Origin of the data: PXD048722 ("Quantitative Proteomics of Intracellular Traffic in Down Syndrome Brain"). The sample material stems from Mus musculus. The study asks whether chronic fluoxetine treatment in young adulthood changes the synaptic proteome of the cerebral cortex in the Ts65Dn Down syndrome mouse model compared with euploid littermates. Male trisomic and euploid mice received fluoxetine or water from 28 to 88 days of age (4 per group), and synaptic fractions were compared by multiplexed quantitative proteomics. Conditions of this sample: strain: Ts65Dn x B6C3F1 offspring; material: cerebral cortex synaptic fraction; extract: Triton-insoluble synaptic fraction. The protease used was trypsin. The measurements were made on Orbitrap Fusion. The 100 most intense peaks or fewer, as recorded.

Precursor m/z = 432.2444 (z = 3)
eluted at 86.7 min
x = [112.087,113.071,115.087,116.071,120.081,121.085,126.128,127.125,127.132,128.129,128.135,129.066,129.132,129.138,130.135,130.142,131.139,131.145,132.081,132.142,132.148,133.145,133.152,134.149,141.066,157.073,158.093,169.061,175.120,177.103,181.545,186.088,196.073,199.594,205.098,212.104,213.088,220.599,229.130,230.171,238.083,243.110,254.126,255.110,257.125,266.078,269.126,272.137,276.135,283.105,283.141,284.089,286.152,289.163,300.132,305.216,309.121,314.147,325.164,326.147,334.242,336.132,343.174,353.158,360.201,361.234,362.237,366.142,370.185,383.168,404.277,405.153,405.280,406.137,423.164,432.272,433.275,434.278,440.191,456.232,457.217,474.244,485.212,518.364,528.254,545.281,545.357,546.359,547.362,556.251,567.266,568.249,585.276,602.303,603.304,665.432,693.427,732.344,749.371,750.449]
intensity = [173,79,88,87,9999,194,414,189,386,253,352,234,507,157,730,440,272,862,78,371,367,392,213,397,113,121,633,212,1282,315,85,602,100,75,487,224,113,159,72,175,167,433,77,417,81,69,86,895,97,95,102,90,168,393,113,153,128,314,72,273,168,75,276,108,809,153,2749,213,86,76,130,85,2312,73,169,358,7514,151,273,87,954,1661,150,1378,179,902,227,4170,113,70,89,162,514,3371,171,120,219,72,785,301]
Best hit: [TMTpro]-GALFGANANR (99%)
Theoretical neutral mass: 1293.7114 Da; Precursor mass error: -0.0 ppm; Intensity explained: 76%; Taxon: Mus musculus
Marked peaks:
* 175.120 = y1
* 289.163 = y2
* 360.201 = y3
* 474.244 = y4
* 545.281 = y5
* 602.303 = y6
* 749.371 = y7
* 362.237 = b1
* 546.359 = b3
* 693.427 = b4
* 750.449 = b5
* 158.093 = y1-NH3
* 272.137 = y2-NH3
* 343.174 = y3-NH3
* 456.232 = y4-H2O
* 457.217 = y4-NH3
* 528.254 = y5-NH3
* 585.276 = y6-NH3
* 732.344 = y7-NH3
* 334.242 = a1
* 405.280 = a2
* 518.364 = a3
* 665.432 = a4
* 129.066 = internal GA
* 177.103 = internal FG-CO
* 186.088 = internal AN
* 205.098 = internal FG
* 243.110 = internal GAN
* 257.125 = internal ANA
* 276.135 = internal FGA
* 300.132 = internal NAN
* 314.147 = internal GANA
* 112.087 = imm. R-NH3
* 120.081 = imm. F
* 305.216 = cleaved tag
* 126.128 = reporter
* 127.125 = reporter
* 127.132 = reporter
* 128.129 = reporter
* 128.135 = reporter
* 129.132 = reporter
* 129.138 = reporter
* 130.135 = reporter
* 130.142 = reporter
* 131.139 = reporter
* 131.145 = reporter
* 132.142 = reporter
* 132.148 = reporter
* 133.145 = reporter
* 133.152 = reporter
* 134.149 = reporter
* 121.085 = imm. F 13C
* 547.362 = b3 13C
* 603.304 = y6 13C